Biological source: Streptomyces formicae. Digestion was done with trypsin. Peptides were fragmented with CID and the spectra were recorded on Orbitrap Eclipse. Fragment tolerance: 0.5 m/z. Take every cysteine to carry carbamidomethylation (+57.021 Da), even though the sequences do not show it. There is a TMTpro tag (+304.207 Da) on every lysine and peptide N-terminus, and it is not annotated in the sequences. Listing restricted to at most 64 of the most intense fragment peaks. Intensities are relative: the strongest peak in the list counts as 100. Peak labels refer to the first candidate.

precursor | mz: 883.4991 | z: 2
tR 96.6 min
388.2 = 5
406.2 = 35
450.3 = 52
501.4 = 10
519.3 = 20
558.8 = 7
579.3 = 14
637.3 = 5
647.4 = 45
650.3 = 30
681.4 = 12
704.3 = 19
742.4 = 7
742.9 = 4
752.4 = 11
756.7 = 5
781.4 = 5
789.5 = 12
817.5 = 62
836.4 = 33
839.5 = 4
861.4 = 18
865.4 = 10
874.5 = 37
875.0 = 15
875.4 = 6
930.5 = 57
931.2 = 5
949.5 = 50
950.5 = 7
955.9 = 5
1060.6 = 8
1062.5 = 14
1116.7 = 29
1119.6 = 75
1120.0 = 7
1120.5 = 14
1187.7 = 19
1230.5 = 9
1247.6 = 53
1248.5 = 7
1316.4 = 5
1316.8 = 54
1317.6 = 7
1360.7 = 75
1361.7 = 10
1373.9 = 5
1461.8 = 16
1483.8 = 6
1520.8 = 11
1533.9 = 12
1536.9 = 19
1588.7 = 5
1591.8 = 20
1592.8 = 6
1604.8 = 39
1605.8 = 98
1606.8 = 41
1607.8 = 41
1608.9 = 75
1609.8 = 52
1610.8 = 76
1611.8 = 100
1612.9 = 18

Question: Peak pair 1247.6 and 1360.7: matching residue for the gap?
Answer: The gap comes to 113.1. The residue that fits is leucine or isoleucine (L/I), residue mass 113.1.

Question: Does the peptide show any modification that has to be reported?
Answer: Negative.

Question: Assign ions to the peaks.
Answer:
mz,ion
450.3,y4
579.3,y5 +E
650.3,y6 +A
836.4,y7 +W
949.5,y8 +L
1062.5,y9 +I
1119.6,y10 +G
1247.6,y11 +Q
1360.7,y12 +L
406.2,b1 +T
519.3,b2 +L
647.4,b3 +Q
704.3,b4 +G
817.5,b5 +I
930.5,b6 +L
1116.7,b7 +W
1187.7,b8 +A
1316.8,b9 +E
1373.9,b10 +G
1520.8,b11 +F
1591.8,b12 +A
1230.5,y11-NH3
501.4,b2-H2O
789.5,a5
874.5,p-H2O++
950.5,y8 13C
1248.5,y11 13C
1317.6,b9 13C
1361.7,y12 13C
1592.8,b12 13C

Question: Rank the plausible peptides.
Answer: TLQGILWAEGFAR, 99%